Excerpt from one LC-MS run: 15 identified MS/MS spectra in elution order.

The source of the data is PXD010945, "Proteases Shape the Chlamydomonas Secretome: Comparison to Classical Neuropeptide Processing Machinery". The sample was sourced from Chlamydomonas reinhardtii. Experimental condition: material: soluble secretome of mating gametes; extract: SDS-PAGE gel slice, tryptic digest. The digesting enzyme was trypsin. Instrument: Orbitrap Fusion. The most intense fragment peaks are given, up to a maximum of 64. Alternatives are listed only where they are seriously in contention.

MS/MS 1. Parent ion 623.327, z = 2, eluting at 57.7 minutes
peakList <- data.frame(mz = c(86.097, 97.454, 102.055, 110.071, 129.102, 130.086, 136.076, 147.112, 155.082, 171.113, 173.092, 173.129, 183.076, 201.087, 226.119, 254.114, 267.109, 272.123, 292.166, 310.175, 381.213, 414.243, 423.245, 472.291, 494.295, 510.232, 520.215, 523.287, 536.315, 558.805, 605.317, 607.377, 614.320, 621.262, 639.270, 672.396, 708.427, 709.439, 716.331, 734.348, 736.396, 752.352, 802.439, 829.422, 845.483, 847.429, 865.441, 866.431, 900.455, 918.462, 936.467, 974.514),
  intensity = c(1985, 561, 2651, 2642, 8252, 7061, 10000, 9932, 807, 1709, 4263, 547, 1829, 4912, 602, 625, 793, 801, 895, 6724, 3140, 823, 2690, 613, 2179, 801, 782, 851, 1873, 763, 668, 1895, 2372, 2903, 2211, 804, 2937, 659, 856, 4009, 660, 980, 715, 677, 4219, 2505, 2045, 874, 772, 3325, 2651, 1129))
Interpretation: EAAEHTLLAYK
Confidence in the match: 0.99
Calculated mass: 1244.6401 Da | Residues the ladder does not order: none
Labelled peaks: 86.097 is imm(L/I), 102.055 is a1, 110.071 is imm(H), 129.102 is y1-H2O, 130.086 is y1-NH3, 136.076 is imm(Y), 147.112 is y1, 173.092 is a2, 183.076 is b2-H2O, 201.087 is b2, 254.114 is b3-H2O, 267.109 is internal EH, 272.123 is b3, 292.166 is y2-H2O, 310.175 is y2, 381.213 is y3, 414.243 is y7-H2O^2, 423.245 is y7^2, 494.295 is y4, 520.215 is b5-H2O, 523.287 is y9^2, 558.805 is y10^2, 607.377 is y5, 614.320 is precursor-H2O^2, 621.262 is b6-H2O, 639.270 is b6, 708.427 is y6, 734.348 is b7-H2O, 752.352 is b7, 845.483 is y7, 847.429 is b8-H2O, 865.441 is b8, 918.462 is b9-H2O, 936.467 is b9

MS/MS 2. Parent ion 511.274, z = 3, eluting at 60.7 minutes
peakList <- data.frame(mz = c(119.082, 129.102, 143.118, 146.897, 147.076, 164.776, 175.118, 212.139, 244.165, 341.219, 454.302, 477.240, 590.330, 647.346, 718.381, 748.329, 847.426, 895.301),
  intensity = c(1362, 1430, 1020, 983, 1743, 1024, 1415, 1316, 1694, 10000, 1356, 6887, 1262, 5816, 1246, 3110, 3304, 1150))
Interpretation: EKINSLEAGLSQSR
Confidence in the match: 0.90
Calculated mass: 1530.8002 Da | Residues the ladder does not order: E1-L6, S11-S13
Labelled peaks: 175.118 is y1, 477.240 is y4, 590.330 is y5, 647.346 is y6, 718.381 is y7, 847.426 is y8

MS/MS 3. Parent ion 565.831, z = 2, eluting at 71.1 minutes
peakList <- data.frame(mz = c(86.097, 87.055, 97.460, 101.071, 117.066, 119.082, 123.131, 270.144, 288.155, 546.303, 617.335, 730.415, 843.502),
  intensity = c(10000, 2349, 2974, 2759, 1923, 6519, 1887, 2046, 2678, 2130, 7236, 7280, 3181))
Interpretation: SSLLLATGAAAR
Confidence in the match: 0.90
Calculated mass: 1129.6455 Da | Residues the ladder does not order: S1-L3, T7-R12
Labelled peaks: 86.097 is imm(L/I), 270.144 is b3-H2O, 288.155 is b3, 546.303 is y6, 617.335 is y7, 730.415 is y8, 843.502 is y9

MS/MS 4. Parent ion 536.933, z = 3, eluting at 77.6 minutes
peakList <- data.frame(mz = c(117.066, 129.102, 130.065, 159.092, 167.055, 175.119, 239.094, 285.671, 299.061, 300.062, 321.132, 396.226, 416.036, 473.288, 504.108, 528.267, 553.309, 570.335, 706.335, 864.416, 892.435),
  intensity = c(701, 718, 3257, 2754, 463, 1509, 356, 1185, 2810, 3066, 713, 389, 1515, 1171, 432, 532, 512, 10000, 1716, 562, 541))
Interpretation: KYDVEAWM[+15.9949]PGLQR
Confidence in the match: 0.90
Calculated mass: 1607.7766 Da | Residues the ladder does not order: K1-A6, G10-Q12
Labelled peaks: 159.092 is imm(W), 175.119 is y1, 285.671 is y5^2, 396.226 is internal PGLQ, 473.288 is y4, 553.309 is y5-NH3, 570.335 is y5, 706.335 is b6, 892.435 is b7

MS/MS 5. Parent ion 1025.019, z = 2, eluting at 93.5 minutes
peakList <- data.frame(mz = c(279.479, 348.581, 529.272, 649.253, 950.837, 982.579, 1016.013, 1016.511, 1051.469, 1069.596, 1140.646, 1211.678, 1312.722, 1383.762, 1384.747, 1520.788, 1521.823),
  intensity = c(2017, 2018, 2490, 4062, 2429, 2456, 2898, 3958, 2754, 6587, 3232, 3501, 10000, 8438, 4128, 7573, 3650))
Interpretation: QGEDVHATAASLLNLPAGER
Confidence in the match: 0.90
Calculated mass: 2048.0287 Da | Residues the ladder does not order: Q1-H6, L12-L15, P16-R20
Labelled peaks: 529.272 is y5, 649.253 is b6-NH3, 982.579 is y9, 1016.013 is precursor-H2O^2, 1016.511 is precursor-NH3^2, 1069.596 is y10, 1140.646 is y11, 1211.678 is y12, 1312.722 is y13, 1383.762 is y14, 1520.788 is b15

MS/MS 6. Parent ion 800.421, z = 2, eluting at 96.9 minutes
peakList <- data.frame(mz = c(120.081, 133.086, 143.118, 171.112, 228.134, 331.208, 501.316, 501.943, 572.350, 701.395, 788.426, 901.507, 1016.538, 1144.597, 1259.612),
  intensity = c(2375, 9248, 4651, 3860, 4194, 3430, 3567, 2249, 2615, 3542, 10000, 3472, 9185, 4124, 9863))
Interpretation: AVGLDQDLSEAGLGVR
Confidence in the match: 0.99
Calculated mass: 1598.8264 Da | Residues the ladder does not order: A1-V2, G12-L13, G14-R16
Labelled peaks: 143.118 is a2, 171.112 is b2, 228.134 is b3, 331.208 is y3, 501.316 is y5, 572.350 is y6, 701.395 is y7, 788.426 is y8, 901.507 is y9, 1016.538 is y10, 1144.597 is y11, 1259.612 is y12

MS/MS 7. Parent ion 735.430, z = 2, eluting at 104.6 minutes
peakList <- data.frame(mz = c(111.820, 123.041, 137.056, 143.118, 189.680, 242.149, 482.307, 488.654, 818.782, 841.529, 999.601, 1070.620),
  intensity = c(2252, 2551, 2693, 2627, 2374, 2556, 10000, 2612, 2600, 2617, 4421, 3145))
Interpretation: AVAASAGTFVLPPIR
Confidence in the match: 0.90
Calculated mass: 1468.8402 Da | Residues the ladder does not order: A1-A3, A4-S5, G7-T8, F9-L11, P12-R15
Labelled peaks: 143.118 is a2, 242.149 is b3, 482.307 is y4, 841.529 is y7, 999.601 is y9, 1070.620 is y10

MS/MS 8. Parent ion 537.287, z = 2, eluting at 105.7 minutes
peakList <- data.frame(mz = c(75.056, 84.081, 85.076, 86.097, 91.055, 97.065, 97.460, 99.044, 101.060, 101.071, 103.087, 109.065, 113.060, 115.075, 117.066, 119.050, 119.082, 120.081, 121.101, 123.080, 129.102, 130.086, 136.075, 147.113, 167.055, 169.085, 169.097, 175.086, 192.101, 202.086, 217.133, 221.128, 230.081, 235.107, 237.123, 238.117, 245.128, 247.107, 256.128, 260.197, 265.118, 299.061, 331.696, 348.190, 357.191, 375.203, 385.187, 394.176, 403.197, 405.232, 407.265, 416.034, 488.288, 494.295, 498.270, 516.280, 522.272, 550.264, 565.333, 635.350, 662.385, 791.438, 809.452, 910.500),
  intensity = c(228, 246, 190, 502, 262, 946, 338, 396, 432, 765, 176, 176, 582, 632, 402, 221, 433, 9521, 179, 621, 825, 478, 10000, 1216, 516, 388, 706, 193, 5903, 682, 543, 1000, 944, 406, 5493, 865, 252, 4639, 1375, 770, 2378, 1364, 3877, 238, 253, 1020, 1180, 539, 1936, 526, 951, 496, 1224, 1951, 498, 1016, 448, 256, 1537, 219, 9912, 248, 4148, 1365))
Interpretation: YTFPASFLK
Confidence in the match: 0.99
Calculated mass: 1072.5593 Da | Residues the ladder does not order: none
Labelled peaks: 84.081 is imm(K-NH3), 86.097 is imm(L/I), 120.081 is imm(F), 129.102 is y1-H2O, 130.086 is y1-NH3, 136.075 is imm(Y), 147.113 is y1, 169.097 is internal PA, 217.133 is internal FP-CO, 235.107 is internal SF, 237.123 is a2, 238.117 is internal PAS-H2O, 245.128 is internal FP, 247.107 is b2-H2O, 256.128 is internal PAS, 260.197 is y2, 265.118 is b2, 331.696 is y6^2, 348.190 is internal SFL, 394.176 is b3-H2O, 403.197 is internal FPAS, 405.232 is y7^2, 407.265 is y3, 494.295 is y4, 516.280 is internal PASFL, 565.333 is y5, 662.385 is y6, 791.438 is y7-H2O, 809.452 is y7, 910.500 is y8

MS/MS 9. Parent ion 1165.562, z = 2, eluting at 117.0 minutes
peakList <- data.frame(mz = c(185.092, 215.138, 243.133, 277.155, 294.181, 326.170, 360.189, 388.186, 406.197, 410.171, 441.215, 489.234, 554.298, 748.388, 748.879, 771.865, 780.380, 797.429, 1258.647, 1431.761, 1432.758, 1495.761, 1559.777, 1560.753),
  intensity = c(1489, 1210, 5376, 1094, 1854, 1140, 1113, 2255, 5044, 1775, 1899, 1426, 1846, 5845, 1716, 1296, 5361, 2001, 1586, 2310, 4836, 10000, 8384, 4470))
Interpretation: ELYYTTPGM[+15.9949]GQYISGVIM[+15.9949]FK
Confidence in the match: 0.90
Calculated mass: 2329.1010 Da | Residues the ladder does not order: E1-L2, Y4-T6, P7-M9, G10-I13, S14-V16, F19-K20
Labelled peaks: 215.138 is a2, 243.133 is b2, 277.155 is y2-NH3, 294.181 is y2, 388.186 is b3-H2O, 406.197 is b3, 441.215 is y3, 554.298 is y4, 748.388 is y14-CH4SO^2, 771.865 is y14-NH3^2, 780.380 is y14^2, 797.429 is y7, 1258.647 is y11, 1495.761 is y14-CH4SO, 1559.777 is y14

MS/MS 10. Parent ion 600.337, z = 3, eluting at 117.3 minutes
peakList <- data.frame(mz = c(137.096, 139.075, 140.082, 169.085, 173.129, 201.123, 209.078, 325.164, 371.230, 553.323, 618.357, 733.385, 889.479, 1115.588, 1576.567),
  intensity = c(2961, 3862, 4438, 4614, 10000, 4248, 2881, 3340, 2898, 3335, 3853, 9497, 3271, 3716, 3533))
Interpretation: SLSGLILPEGVDASTLAR
Confidence in the match: 0.90
Calculated mass: 1797.9836 Da | Residues the ladder does not order: S1-L2, S3-E9, G10-V11, A13-R18
Labelled peaks: 173.129 is a2, 201.123 is b2, 371.230 is internal LSGL, 618.357 is y6, 733.385 is y7, 889.479 is y9

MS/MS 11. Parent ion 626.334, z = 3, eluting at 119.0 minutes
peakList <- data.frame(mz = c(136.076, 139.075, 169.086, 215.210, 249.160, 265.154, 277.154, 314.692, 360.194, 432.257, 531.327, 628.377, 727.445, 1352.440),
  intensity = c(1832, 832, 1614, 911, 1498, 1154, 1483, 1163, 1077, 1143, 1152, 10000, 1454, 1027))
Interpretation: M[+15.9949]LVFSGDVDGIVPVVGTR
Confidence in the match: 0.90
Calculated mass: 1875.9764 Da | Residues the ladder does not order: M1-V3, F4-I11, V15-R18
Labelled peaks: 314.692 is y6^2, 360.194 is b3, 432.257 is y4, 531.327 is y5, 628.377 is y6, 727.445 is y7

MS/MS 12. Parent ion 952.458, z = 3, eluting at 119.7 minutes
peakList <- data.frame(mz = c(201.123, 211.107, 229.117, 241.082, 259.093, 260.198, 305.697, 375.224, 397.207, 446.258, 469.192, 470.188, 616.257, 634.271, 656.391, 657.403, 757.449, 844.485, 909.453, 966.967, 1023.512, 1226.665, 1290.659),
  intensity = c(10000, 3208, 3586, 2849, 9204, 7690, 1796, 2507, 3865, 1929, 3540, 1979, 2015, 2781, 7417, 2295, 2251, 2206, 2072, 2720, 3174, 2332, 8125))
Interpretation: EVEEFLLDDEAM[+15.9949]KGLM[+15.9949]ESTPLADIK
Confidence in the match: 0.90
Calculated mass: 2854.3504 Da | Residues the ladder does not order: E1-V2, E3-F5, L6-K13, G14-E17, P20-L21, I24-K25
Labelled peaks: 201.123 is a2, 211.107 is b2-H2O, 229.117 is b2, 241.082 is internal EE-H2O, 259.093 is internal EE, 260.198 is y2, 375.224 is y3, 397.207 is internal PLAD, 446.258 is y4, 469.192 is b4-H2O, 616.257 is b5-H2O, 634.271 is b5, 656.391 is y6, 757.449 is y7, 844.485 is y8, 1226.665 is y12-CH4SO, 1290.659 is y12

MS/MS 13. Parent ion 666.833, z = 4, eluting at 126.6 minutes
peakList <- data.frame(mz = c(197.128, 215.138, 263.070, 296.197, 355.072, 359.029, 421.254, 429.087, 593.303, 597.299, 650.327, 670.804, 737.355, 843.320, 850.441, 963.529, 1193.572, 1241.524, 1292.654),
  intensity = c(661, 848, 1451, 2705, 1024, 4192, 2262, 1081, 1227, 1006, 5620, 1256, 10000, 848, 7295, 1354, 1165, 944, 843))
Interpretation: ITVAAQQSAHDAVM[+15.9949]DFILSGGDFVR
Confidence in the match: 0.90
Calculated mass: 2663.3014 Da | Residues the ladder does not order: I1-T2, V3-A12, M14-F16, G21-D22, F23-R25
Labelled peaks: 197.128 is b2-H2O, 215.138 is b2, 263.070 is internal M[+15.9949]D, 296.197 is b3-H2O, 421.254 is y3, 593.303 is y5, 597.299 is b12^2, 650.327 is y6, 737.355 is y7, 850.441 is y8, 963.529 is y9, 1292.654 is b13

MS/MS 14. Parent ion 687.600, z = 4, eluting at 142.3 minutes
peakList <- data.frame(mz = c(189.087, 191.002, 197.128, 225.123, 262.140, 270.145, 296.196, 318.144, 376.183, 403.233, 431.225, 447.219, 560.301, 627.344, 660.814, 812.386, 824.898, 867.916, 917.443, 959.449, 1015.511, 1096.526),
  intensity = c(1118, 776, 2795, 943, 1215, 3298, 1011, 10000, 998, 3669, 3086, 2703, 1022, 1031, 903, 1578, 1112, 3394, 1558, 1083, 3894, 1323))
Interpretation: STVPGYLPVVSYFQLHFHDIANDK
Confidence in the match: 0.90
Calculated mass: 2746.3755 Da | Residues the ladder does not order: S1-T2, V3-L7, P8-V9, S11-L15, H18-D19, D23-K24
Labelled peaks: 189.087 is b2, 197.128 is internal VP, 262.140 is y2, 270.145 is b3-H2O, 296.196 is internal PVV, 318.144 is internal PGY, 376.183 is y3, 447.219 is y4, 560.301 is y5, 660.814 is y11-NH3^2, 812.386 is y7, 867.916 is y14^2, 917.443 is y15^2, 959.449 is y8, 1015.511 is y17^2, 1096.526 is y9

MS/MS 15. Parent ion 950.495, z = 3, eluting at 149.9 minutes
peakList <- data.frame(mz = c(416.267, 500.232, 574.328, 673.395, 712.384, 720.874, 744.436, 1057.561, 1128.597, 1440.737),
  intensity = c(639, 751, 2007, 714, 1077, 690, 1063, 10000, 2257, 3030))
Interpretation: AAIDELVAALEAQNPNTAPTDAVSALAGR
Confidence in the match: 0.90
Calculated mass: 2848.4567 Da | Residues the ladder does not order: A1-E5, L6-V7, A8-N14, P15-T17, P19-D21, S24-R29
Labelled peaks: 500.232 is b5, 574.328 is y6, 673.395 is y7, 712.384 is b7, 720.874 is y15^2, 744.436 is y8, 1057.561 is y11, 1128.597 is y12, 1440.737 is y15